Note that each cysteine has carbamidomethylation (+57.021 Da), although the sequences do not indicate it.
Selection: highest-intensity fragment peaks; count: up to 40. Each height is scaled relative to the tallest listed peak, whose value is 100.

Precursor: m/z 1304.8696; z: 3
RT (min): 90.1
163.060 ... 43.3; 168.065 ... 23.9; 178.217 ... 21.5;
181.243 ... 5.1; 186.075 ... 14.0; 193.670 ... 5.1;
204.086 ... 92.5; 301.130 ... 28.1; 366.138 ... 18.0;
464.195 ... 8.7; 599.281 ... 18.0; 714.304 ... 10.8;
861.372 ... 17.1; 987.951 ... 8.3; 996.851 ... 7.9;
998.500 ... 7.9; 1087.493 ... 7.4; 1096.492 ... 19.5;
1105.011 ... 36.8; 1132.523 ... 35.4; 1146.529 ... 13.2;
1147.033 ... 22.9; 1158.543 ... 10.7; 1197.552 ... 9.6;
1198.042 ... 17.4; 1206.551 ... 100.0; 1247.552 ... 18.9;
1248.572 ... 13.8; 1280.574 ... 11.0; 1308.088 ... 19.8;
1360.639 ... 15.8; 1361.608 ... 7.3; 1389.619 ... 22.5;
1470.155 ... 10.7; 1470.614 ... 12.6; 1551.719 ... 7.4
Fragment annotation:
ion	m/z
y5	599.281
y6 +D	714.304
y7 +F	861.372
y10 +GTL	1132.523
y11 +D	1247.552
y12 +L	1360.639
b2 +YH	301.130
b3 +Y	464.195
HexNAc-2H2O	168.065
HexNAc-H2O	186.075
HexNAc	204.086
HexHexNAc	366.138
Y0++	1105.011
Y1++	1206.551
Y2++	1308.088
Y4++	1470.155
Possible peptides: {"YHYN(HexNAc2Hex8)GTLLDGTLFDSSYSR picked at isotope +1": 0.90}
Modified residues: an N-glycan of composition HexNAc2Hex8 on N4 | Chemical formula: C163H247N27O83 | Calculated monoisotopic mass: 3910.5937 Da | Species: Homo sapiens | Residues whose order the peaks leave open: Y1-H2, N4-L7, G10-L12, S15-R19

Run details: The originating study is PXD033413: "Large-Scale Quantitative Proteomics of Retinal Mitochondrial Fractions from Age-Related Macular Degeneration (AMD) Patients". Organism: Homo sapiens. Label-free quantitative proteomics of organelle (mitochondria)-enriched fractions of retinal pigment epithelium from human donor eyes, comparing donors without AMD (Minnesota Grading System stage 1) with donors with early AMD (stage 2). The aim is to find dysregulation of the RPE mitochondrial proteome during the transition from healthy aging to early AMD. Sample details: material: retinal pigment epithelium, organelle-enriched fraction; clinical group: early AMD (Minnesota Grading System stage 2). Enzymatic digestion was performed using trypsin. Data acquired on Orbitrap Fusion Lumos.